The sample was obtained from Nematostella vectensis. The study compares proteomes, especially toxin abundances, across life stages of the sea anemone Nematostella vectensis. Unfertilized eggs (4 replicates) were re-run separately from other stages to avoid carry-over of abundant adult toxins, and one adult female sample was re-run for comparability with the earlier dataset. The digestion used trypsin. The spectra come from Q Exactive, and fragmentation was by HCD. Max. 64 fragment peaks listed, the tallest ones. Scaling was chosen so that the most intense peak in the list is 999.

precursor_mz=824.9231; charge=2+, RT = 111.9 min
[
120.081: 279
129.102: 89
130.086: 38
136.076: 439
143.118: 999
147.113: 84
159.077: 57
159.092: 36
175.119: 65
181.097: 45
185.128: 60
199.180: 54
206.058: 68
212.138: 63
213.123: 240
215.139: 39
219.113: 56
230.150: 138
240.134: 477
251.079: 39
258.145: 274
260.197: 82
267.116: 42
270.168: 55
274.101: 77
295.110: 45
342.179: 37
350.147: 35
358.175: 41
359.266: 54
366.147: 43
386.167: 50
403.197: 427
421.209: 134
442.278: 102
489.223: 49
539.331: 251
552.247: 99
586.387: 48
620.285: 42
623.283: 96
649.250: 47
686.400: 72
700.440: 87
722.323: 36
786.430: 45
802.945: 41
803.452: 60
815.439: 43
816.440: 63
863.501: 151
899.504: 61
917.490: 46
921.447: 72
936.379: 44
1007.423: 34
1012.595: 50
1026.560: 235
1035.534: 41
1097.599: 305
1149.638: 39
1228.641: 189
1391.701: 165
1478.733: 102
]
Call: (+57.02)-LSYMAYYNNLVLK
ID confidence: fairly confident, 90%
Mods: carbamidomethylation on the N-terminus
Precursor mass error: -0.9 ppm
Share of listed intensity explained: 65%
Bonds covered: 11 of 12
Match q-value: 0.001
Protein: Vitellogenin (NEMVEDRAFT_v1g205229, A7S177)
Location: 677-689
Order not fixed by the main ion series: N9-L10
Fragment matches:
  129.102 y1-H2O
  130.086 y1-NH3
  136.076 Y immonium
  143.118 a1
  147.113 y1
  230.150 a2
  240.134 b2-H2O
  258.145 b2
  260.197 y2
  267.116 int. YM-CO
  295.110 int. YM
  342.179 int. NNL
  359.266 y3
  366.147 int. YMA
  403.197 b3-H2O
  421.209 b3
  552.247 b4
  586.387 y5
  623.283 b5
  700.440 y6
  863.501 y7
  1026.560 y8
  1097.599 y9
  1228.641 y10
  1391.701 y11
  1478.733 y12